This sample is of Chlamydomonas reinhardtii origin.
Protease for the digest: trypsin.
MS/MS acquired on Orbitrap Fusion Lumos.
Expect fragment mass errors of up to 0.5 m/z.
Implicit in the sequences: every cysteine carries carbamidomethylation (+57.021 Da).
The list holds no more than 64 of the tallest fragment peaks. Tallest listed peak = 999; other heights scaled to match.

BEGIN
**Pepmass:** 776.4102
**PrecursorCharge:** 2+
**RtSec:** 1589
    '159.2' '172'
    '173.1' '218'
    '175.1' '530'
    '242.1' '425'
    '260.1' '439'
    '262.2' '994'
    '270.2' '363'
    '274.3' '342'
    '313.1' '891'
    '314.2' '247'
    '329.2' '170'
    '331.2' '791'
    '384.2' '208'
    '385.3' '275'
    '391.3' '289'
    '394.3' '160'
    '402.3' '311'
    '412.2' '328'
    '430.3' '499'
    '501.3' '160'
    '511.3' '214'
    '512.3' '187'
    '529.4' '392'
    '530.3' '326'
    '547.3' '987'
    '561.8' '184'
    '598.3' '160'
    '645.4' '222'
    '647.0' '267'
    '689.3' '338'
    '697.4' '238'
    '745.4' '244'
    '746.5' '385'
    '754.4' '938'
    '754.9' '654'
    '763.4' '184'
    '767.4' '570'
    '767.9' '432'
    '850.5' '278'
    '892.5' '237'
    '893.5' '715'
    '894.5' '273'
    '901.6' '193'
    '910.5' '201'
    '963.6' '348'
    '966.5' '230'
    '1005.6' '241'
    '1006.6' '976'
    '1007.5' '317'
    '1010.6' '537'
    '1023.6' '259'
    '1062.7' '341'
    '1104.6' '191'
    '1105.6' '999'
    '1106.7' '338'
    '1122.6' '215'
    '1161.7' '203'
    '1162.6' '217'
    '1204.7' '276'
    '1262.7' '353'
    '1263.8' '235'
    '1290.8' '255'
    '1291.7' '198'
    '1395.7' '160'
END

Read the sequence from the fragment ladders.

Precursor neutral mass is 1550.806 Da (m/z 776.4102, charge state 2+).

y series, reading in from the C-terminus, initial value water plus a proton (19.018):
y1 175.1: +156.1 = R
y2 262.2: +87.1 = S
y3 391.3: +129.1 = E
y4 547.3: +156.0 = R
y6 763.4: +216.1 = a gap that could be D + T, or E + S
y7 910.5: +147.1 = F
y8 1023.6: +113.1 = L/I
y9 1122.6: +99.0 = V
What remains between the final y ion and the whole peptide (MH+)? 429.2 = residues left unassigned

Reading from the N-terminal end, the b series starts at a proton (1.007):
b2 159.2: +158.2 = a gap that could be A + S, or G + T
b3 260.1: +100.9 = T
b4 331.2: +71.1 = A
b5 430.3: +99.1 = V
b6 529.4: +99.1 = V
b ion 1005.6: +476.2 = residues left unassigned
b ion 1161.7: +156.1 = R
b ion 1290.8: +129.1 = E
Beyond the last b ion, up to the whole peptide (MH+, less water): 243.0 = a gap that could be D + K/Q, or E + N, or G + W, or R + S

Result: <158.2>TAVVLF<216.1>RESR, incomplete where a mass is shown. Leu and Ile weigh the same, so both are written L.

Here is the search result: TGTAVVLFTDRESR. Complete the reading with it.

- TG: calculated 158.069, observed 158.2
- TD: calculated 216.075, observed 216.1
Whole peptide: calculated 1550.805 Da, measured 1550.806.

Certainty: firm
Fragment ions:
  159.2 b2
  175.1 y1
  242.1 b3-H2O
  260.1 b3
  262.2 y2
  313.1 b4-H2O
  331.2 b4
  391.3 y3
  412.2 b5-H2O
  430.3 b5
  501.3 a6
  511.3 b6-H2O
  529.4 b6
  547.3 y4
  561.8 y9++
  645.4 y5-NH3
  647.0 y11++
  697.4 y12++
  745.4 y6-H2O
  763.4 y6
  767.4 p-H2O++
  892.5 y7-H2O
  910.5 y7
  1005.6 b10
  1023.6 y8
  1104.6 y9-H2O
  1122.6 y9
  1161.7 b11
  1204.7 y10-NH3
  1290.8 b12
  1291.7 b12 isotope